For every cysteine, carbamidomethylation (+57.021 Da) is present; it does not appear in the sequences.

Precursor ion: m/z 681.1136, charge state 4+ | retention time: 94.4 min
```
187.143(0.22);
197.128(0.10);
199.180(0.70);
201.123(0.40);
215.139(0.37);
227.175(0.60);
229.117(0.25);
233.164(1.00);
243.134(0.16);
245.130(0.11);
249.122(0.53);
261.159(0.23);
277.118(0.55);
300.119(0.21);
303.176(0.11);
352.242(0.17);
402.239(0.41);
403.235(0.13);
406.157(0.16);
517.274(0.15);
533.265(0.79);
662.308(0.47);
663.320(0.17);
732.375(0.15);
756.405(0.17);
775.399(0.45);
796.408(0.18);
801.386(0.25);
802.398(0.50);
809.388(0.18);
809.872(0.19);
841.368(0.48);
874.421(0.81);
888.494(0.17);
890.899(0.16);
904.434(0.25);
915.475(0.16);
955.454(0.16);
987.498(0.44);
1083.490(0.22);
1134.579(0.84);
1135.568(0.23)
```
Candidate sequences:
1. DLVATHEALTLKPSDILEIETEQR (90%)
Modified residues: none | Theoretical neutral mass: 2720.4232 Da | Error: +0.8 ppm | Backbone bonds with an ion: 7 of 23 | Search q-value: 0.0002 | Species: Phaeocystis antarctica
Peaks accounted for:
533.265	y_4
662.308	y_5
775.399	y_6
201.123	a_2
904.434	y_7
229.117	b_2
300.119	int(PSD)
796.408	b_15 2+
517.274	b_10-H2O 2+
303.176	y_2

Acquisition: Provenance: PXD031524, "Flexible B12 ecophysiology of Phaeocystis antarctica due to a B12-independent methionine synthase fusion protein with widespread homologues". Organism of origin: Phaeocystis antarctica. Cleaved with trypsin. Mass spectrometer: Q Exactive.